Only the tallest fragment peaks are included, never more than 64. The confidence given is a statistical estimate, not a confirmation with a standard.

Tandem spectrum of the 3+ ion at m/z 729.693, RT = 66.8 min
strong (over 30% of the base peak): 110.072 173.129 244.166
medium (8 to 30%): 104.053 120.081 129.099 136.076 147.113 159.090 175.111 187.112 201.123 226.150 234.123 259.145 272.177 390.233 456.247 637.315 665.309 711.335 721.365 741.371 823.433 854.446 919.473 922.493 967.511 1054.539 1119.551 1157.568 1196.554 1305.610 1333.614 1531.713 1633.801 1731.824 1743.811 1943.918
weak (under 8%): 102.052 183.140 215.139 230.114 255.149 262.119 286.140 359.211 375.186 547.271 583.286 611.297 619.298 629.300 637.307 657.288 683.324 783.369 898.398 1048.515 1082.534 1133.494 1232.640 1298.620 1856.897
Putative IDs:
  SIMGWAHDIANHLGLDPDPK, very high
PTMs: none
Monoisotopic mass: 2186.0579 Da
Intensity explained: 48%
Bonds covered: 10 of 19
Identified fragments: y1 +K at 147.113 | y2 +P at 244.166 | y4 +PD at 456.247 | y5++ +D at 286.140 | y7 +GL at 741.371 | y8 +L at 854.446 | b2 +SI at 201.123 | b7 at 783.369 | b8 +D at 898.398 | b11 +IAN at 1196.554 | b12 +H at 1333.614 | b16 at 1731.824 | b18 +PD at 1943.918 | a2 at 173.129 | a12 at 1305.610 | imm(M) at 104.053 | imm(H) at 110.072 | imm(W) at 159.090

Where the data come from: Protease used: trypsin.